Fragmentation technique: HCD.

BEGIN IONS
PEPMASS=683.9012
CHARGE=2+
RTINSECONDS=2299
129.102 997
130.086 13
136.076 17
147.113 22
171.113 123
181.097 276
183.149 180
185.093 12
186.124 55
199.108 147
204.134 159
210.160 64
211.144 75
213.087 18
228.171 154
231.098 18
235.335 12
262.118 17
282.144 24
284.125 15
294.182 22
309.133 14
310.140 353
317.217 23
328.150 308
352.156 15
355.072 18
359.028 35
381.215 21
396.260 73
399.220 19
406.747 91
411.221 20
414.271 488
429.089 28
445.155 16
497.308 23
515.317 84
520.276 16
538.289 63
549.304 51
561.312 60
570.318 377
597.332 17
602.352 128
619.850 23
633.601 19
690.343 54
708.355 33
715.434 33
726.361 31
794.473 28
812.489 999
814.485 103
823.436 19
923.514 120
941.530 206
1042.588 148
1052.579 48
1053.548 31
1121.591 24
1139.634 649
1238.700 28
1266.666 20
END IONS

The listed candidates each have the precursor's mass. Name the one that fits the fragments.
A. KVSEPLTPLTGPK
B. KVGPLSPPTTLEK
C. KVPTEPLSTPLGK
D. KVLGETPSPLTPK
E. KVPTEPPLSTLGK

Option C.

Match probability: 0.99
Identified fragments:
129.102 → y1-H2O
130.086 → y1-NH3
147.113 → y1
171.113 → int LG
181.097 → int PT-H2O
186.124 → y2-H2O
199.108 → int PT
204.134 → y2
210.160 → b2-H2O
211.144 → b2-NH3
213.087 → int TE-H2O
228.171 → b2
231.098 → int TE
310.140 → int PTE-H2O
317.217 → y3
328.150 → int PTE
396.260 → y4-H2O
406.747 → y8^2
414.271 → y4
497.308 → y5-H2O
515.317 → y5
538.289 → b5-NH3
561.312 → y11-H2O^2
570.318 → y11^2
602.352 → y6
619.850 → y12^2
715.434 → y7
794.473 → y8-H2O
812.489 → y8
923.514 → y9-H2O
941.530 → y9
1042.588 → y10
1139.634 → y11
1238.700 → y12